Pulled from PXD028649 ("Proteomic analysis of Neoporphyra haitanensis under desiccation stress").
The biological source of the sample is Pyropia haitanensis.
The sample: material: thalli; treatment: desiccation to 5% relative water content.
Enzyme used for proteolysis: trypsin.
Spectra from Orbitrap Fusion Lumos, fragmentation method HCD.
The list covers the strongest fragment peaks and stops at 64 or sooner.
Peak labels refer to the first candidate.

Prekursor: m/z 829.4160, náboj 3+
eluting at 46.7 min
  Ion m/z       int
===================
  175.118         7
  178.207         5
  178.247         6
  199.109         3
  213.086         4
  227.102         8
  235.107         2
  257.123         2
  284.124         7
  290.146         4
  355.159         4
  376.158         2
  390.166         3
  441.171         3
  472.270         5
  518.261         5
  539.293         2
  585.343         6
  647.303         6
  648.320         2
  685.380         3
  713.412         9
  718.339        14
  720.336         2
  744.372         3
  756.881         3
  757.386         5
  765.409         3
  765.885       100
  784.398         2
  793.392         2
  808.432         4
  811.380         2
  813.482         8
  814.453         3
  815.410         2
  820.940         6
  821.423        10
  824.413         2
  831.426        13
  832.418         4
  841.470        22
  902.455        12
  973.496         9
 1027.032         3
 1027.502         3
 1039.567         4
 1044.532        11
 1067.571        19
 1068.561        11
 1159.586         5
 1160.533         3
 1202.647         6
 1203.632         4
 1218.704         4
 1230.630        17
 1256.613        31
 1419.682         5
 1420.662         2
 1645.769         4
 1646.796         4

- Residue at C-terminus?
  Arginine [R].

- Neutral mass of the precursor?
  A neutral mass of 2485.226 Da follows from (m/z − 1.00728) × 3.

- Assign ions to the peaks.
  y1 (175.118); y2 (290.146); y4 (518.261); y5 (647.303); y6 (718.339); y7 (831.426); y8 (902.455); y9 (973.496); y10 (1044.532); y12 (1256.613); y13 (1419.682); y15 (1645.769); b4 (472.270); b5 (585.343); b6 (713.412); b7 (841.470); b9 (1067.571); b10 (1230.630); b13^2 (757.386); y10-NH3 (1027.502); a9 (1039.567); int. PE-CO (199.109); int. PD (213.086); int. PE (227.102); int. QQ (257.123); int. PDA (284.124); int. PEY (390.166)

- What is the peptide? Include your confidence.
  RFPALQQPEYPDAAALAEVEDR
Probability correct: 99%